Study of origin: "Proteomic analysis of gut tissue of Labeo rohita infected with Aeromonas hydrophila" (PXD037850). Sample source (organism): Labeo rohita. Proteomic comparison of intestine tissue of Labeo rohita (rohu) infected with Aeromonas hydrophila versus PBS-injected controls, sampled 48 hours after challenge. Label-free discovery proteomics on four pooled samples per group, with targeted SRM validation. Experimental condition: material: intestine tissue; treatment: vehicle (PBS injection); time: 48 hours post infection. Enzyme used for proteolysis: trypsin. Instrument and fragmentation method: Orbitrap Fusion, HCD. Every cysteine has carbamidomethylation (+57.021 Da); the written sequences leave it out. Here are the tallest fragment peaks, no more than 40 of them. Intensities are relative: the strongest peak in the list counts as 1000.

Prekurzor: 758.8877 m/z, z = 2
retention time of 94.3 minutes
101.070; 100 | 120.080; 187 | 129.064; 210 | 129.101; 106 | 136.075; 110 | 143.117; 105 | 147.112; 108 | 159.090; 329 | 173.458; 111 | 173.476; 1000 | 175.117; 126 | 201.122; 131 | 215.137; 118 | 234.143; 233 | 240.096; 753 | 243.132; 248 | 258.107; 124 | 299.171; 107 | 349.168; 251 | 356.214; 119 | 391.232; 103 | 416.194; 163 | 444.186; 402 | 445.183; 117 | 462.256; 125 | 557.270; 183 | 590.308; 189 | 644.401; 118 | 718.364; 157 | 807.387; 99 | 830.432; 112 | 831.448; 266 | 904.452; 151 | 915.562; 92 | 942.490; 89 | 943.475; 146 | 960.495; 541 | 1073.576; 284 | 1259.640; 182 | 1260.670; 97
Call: [Acetyl]-SQWLELQQLDSK
Match confidence: 99%
Molecular formula: C67H105N17O23 | Monoisotopic mass: 1515.7569 Da | Share of listed intensity explained: 64% | Cleavages seen: 10 of 11 | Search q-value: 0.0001 | Measured neutral mass: 1515.761 Da | Order not shown by the fragments: S1-Q2
Ion assignments:
147.112,y1
234.143,y2
349.168,y3
462.256,y4
590.308,y5
718.364,y6
831.448,y7
960.495,y8
1073.576,y9
1259.640,y10
258.107,b2
444.186,b3
557.270,b4
129.101,y1-H2O
942.490,y8-H2O
943.475,y8-NH3
240.096,b2-H2O
416.194,a3
215.137,internal LE-CO
243.132,internal LE
356.214,internal LEL
101.070,Q immonium
159.090,W immonium